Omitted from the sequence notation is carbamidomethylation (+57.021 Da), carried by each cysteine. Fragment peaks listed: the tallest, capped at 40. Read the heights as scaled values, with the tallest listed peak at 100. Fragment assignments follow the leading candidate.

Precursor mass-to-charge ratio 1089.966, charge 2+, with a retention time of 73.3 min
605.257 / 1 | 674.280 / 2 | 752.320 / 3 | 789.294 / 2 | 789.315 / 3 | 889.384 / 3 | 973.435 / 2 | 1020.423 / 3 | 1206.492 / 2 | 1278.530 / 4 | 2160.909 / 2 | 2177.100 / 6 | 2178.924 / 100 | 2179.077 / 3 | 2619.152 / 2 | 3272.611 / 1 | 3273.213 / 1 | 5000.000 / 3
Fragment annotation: {"605.257": "y5+", "752.320": "y6+ +F", "889.384": "y7+ +H", "1020.423": "y8+ +M", "1206.492": "y9+ +W", "674.280": "b6+", "789.315": "b7+ +D", "973.435": "b9+ +IA", "2178.924": "parent+"}
Possible peptides:
1. VECIGDDIAWMHFDEEGR 0.90
Modifications: only the fixed ones; Theoretical neutral mass: 2177.9146 Da; Bonds covered: 7 of 17; Order not fixed by the main ion series: V1-D6, I8-A9, D14-R18

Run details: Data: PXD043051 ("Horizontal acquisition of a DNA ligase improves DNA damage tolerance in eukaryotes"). The specimen is from Adineta vaga. Sample conditions: material: whole animal soluble protein extract. Proteolysis: trypsin. Instrument: timsTOF Pro.